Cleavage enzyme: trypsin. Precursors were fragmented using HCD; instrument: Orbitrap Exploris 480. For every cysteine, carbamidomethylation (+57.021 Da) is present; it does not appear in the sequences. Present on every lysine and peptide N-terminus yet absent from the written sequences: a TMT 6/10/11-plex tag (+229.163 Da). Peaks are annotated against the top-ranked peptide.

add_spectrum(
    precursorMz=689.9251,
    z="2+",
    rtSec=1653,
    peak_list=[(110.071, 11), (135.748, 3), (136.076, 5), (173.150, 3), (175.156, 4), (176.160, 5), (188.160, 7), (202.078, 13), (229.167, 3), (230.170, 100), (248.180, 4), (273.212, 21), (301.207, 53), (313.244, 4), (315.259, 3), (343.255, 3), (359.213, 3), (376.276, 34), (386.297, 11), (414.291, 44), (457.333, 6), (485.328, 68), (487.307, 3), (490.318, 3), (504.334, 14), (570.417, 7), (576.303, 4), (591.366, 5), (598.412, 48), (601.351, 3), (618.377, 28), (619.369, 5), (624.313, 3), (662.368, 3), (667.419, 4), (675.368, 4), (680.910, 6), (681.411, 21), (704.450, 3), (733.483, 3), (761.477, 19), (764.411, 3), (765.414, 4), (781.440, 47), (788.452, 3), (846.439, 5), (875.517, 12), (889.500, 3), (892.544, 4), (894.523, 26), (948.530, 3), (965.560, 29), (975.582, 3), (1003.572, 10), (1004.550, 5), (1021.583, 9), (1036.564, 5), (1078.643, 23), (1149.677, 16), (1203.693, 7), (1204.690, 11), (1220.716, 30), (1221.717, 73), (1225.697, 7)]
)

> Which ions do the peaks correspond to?
- y1, 376.276
- y2, 504.334
- y3, 618.377
- y4, 781.440
- y5, 894.523
- y6, 965.560
- y7, 1078.643
- b1, 301.207
- b2, 414.291
- b3, 485.328
- b4, 598.412
- b5, 761.477
- b6, 875.517
- b7, 1003.572
- y2-NH3, 487.307
- y3-NH3, 601.351
- y4-NH3, 764.411
- y6-NH3, 948.530
- a1, 273.212
- a2, 386.297
- a3, 457.333
- a4, 570.417
- a5, 733.483
- a7, 975.582
- prec-NH3++, 681.411
- Imm-Y, 136.076
- intact tag, 230.170

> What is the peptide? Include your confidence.
ALAIYNQK (firm, 99%)

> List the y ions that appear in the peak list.
y1, y2, y3, y4, y5, y6 and y7.

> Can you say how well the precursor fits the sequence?
The calculated m/z equals 689.9266; accordingly, the error equals -2.1 ppm.

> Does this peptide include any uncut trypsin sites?
None.

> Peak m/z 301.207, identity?
The peak at m/z 301.207 comes from b1, that is, the first residue (A), charge 1+.